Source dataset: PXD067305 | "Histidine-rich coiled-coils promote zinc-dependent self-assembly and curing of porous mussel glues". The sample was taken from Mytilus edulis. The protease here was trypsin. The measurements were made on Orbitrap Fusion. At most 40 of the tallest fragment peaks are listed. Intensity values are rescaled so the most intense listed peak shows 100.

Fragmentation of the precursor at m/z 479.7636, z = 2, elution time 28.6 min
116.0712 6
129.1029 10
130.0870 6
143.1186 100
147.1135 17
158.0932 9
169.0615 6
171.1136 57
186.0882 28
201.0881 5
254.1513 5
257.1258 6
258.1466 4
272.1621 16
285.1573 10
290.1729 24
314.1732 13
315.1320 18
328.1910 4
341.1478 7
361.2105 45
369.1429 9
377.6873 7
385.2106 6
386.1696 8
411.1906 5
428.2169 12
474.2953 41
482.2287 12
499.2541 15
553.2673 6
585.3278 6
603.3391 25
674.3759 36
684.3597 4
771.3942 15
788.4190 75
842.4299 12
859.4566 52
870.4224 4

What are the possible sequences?
VANAELAE[Methyl]K (0.90)

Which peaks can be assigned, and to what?
129.1029 y1-H2O, 130.0870 y1-NH3, 143.1186 a2, 147.1135 y1, 158.0932 internal-AN-CO, 171.1136 b2, 186.0882 internal-AN, 201.0881 internal-AE, 257.1258 internal-ANA, 272.1621 y2-H2O, 285.1573 b3, 290.1729 y2, 314.1732 internal-AEL, 315.1320 internal-NAE, 328.1910 internal-LAE[Methyl], 361.2105 y3, 385.2106 internal-AELA, 386.1696 internal-ANAE, 428.2169 internal-NAEL, 474.2953 y4, 585.3278 y5-H2O, 603.3391 y5, 674.3759 y6, 771.3942 y7-NH3, 788.4190 y7, 842.4299 y8-NH3, 859.4566 y8

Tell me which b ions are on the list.
b2 and b3.